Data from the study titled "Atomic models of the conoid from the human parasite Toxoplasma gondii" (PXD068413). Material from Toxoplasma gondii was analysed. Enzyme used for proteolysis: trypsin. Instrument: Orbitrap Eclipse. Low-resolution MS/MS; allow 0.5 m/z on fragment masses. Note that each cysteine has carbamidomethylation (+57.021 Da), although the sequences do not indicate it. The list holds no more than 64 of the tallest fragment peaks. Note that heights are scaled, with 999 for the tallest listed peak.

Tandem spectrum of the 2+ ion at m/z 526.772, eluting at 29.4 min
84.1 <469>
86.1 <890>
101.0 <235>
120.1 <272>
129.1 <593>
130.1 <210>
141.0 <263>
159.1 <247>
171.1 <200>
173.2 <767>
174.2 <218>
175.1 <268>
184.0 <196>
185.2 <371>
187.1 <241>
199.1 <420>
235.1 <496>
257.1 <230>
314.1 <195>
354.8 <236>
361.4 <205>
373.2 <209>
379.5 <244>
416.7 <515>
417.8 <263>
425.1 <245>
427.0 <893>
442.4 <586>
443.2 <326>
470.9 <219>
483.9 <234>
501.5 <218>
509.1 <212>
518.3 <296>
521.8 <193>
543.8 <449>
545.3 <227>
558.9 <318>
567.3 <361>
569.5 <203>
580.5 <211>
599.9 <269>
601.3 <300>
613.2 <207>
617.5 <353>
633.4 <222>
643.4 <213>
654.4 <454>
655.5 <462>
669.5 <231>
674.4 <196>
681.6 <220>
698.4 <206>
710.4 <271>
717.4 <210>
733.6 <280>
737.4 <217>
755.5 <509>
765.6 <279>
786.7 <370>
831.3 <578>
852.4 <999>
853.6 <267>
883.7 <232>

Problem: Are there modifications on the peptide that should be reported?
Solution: None to report.

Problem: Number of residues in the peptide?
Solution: It contains 10 residues.

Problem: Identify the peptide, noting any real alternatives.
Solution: SLPTSSSAFR
Reliability: 99%

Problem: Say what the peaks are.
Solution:
852.4: y8
427.0: y8^2
86.1: imm L/I
173.2: a2
755.5: y7
654.4: y6
567.3: y5
120.1: imm F
175.1: y1
737.4: y7-18